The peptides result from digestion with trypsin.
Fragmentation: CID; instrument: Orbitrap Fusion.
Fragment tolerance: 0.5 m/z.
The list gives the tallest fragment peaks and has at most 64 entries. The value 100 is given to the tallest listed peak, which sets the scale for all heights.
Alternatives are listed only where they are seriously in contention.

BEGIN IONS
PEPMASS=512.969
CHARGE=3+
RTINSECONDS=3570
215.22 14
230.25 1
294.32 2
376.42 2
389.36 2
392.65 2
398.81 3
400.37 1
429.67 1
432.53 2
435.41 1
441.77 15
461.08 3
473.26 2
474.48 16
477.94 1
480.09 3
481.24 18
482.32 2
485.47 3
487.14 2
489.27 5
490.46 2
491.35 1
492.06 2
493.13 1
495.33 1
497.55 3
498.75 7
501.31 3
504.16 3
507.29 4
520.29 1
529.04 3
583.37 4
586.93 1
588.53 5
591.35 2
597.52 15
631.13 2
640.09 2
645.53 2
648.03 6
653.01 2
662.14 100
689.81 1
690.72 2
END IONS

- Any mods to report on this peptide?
  Yep: a TMT 6/10/11-plex tag on the N-terminus and a TMT 6/10/11-plex tag on K1.

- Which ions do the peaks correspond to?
  - 215.22: y2
- 441.77: b7+++
- 481.24: y4
- 482.32: y4 isotope
- 485.47: b4++
- 529.04: b5++
- 597.52: b6++
- 662.14: b7++

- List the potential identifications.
  [+229.1629]-K[+229.1629]PVWSHEPV, probability 85%; something unlisted, probability 15%

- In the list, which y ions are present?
  y2 and y4.

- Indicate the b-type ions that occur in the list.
  b4, b5, b6 and b7.